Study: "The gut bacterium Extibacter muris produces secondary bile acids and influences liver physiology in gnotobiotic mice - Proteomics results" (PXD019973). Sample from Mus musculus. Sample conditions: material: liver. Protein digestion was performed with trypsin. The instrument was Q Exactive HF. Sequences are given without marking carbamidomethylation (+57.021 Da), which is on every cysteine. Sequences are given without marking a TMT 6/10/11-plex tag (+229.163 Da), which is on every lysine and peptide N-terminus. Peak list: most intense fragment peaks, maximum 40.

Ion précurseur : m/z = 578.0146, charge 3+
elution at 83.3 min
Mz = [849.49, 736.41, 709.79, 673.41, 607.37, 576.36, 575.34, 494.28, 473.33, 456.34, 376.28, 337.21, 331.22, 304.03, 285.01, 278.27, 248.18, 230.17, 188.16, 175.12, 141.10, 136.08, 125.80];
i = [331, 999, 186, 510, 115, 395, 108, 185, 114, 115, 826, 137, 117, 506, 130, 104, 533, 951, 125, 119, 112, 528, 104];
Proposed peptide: TYIELLPPAEK
Certainty: 99%
Modified residues: only the fixed ones
Share of listed intensity explained: 69%
Bonds covered: 8 of 10
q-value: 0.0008
Protein match: Sorbin and SH3 domain-containing protein 1 (Sorbs1, Q62417)
Protein's organism: Mus musculus
Precursor neutral mass: 1731.022 Da
Order not fixed by the main ion series: L6-P7, A9-E10
Matched peaks: Y immonium 136.08 | tag ion 230.17 | b1 331.22 | y4++ 337.21 | y1 376.28 | b2 494.28 | y3 576.36 | b3 607.37 | y4 673.41 | b4 736.41 | b5 849.49